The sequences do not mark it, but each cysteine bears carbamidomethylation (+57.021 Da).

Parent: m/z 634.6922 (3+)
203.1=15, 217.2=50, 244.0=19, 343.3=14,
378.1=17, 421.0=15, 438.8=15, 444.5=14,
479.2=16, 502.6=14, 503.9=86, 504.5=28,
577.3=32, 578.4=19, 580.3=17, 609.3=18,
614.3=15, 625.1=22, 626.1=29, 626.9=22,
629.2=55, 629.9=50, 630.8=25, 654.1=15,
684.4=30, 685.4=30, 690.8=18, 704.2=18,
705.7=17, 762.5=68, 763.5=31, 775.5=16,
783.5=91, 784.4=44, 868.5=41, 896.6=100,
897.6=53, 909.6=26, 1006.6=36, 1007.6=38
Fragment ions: 503.9 -> y9^2+; 577.3 -> y5; 684.4 -> b6; 762.5 -> y7; 763.5 -> y7 isotope; 783.5 -> b7; 784.4 -> b7 isotope; 896.6 -> b8; 897.6 -> b8 isotope; 909.6 -> y8; 1006.6 -> y9
Putative peptide: DVLRAEVIPFGQGVVFR
P(correct): 0.99
Calculated monoisotopic mass: 1901.0523 Da | Cleavages seen: 6 of 16 | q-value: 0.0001 | Neutral mass: 1901.055 Da | Stretches of unproven order: D1-E6, G11-Q12, G13-R17

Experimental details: Sample: Methylorubrum extorquens PA1. Sample conditions: strain: PA1; material: bacterial cells; setting: in planta (Arabidopsis thaliana phyllosphere). The protease used was trypsin. Instrument: Orbitrap Fusion, HCD. The fragment scans are low resolution (about ±0.5 m/z).